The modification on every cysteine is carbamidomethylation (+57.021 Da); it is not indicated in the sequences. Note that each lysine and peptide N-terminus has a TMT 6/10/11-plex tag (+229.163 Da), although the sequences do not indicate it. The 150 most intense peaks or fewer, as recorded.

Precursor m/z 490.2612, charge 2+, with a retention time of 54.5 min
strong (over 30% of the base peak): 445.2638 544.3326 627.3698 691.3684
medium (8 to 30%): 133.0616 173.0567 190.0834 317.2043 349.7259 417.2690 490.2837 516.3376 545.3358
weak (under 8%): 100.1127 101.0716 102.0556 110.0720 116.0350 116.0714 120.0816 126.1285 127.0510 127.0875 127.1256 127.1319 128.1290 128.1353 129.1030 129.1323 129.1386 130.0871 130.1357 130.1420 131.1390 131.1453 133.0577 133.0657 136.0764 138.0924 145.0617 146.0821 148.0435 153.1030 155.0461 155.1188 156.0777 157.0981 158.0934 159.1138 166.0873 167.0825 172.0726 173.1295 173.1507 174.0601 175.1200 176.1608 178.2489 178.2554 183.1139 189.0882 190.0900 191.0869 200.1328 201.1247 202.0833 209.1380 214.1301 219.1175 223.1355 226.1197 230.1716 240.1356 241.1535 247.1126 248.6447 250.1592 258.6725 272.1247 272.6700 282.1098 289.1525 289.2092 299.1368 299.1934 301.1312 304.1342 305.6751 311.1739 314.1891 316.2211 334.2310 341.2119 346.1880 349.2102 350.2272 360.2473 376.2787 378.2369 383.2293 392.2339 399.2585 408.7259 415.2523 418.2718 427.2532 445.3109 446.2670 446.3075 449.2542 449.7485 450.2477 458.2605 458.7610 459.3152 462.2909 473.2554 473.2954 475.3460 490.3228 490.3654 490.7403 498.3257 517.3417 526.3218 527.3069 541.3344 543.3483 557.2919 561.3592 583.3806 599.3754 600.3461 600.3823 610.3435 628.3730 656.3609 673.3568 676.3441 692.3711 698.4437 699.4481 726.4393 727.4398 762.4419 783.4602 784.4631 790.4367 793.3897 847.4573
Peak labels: y1 +N at 133.0616, y2 +G at 190.0834, y3 +V at 289.1525, b1 +S at 317.2043, b2 +Q at 445.2638, b3 +V at 544.3326, b4 +M(+15.99) at 691.3684, b5 +V at 790.4367, b6 +G at 847.4573, y1-17 at 116.0350, y2-18 at 172.0726, y2-17 at 173.0567, y3-17 at 272.1247, b2-18 at 427.2532, b3-18 at 526.3218, b3-17 at 527.3069, b4-64 at 627.3698, b4-18 at 673.3568, b5-64 at 726.4393, b6-64 at 783.4602, a1 at 289.2092, a2 at 417.2690, a3 at 516.3376, a5 at 762.4419, parent-64^2 at 458.2605, internal VG-28 at 129.1030, internal VG at 157.0981, internal VM(+15.99)-28 at 219.1175, internal VM(+15.99) at 247.1126, internal M(+15.99)VG at 304.1342, Imm-Q at 101.0716, whole tag at 230.1716, reporter ion at 126.1285, reporter ion at 127.1256, reporter ion at 127.1319, reporter ion at 128.1290, reporter ion at 128.1353, reporter ion at 129.1323, reporter ion at 129.1386, reporter ion at 130.1357, reporter ion at 130.1420, reporter ion at 131.1390, reporter ion at 131.1453, y2-17 M+1 at 174.0601, y2 M+1 at 191.0869, a2 M+1 at 418.2718, b2 M+1 at 446.2670, parent-64^2 M+1 at 458.7610, a3 M+1 at 517.3417, b3 M+1 at 545.3358, b4-64 M+1 at 628.3730, b4 M+1 at 692.3711, b5-64 M+1 at 727.4398, b6-64 M+1 at 784.4631
Leading candidate: SQVM(+15.99)VGN, very strong
Formula: C37[13C]4H71N10[15N]O14S
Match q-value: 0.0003
Species: Desulfitobacterium hafniense

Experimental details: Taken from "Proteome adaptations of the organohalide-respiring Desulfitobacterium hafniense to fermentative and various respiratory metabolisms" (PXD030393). The origin of the sample is Desulfitobacterium hafniense DCB-2. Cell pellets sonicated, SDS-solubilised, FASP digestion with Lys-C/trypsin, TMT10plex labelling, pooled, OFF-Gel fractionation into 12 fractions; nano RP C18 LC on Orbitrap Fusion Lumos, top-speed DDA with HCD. Sample conditions: strain: DCB-2; material: cells; extract: OFF-Gel peptide fraction; fraction: 08. The digesting enzyme was trypsin. The peptide ions were fragmented by HCD; the mass spectrometer was Orbitrap Fusion Lumos.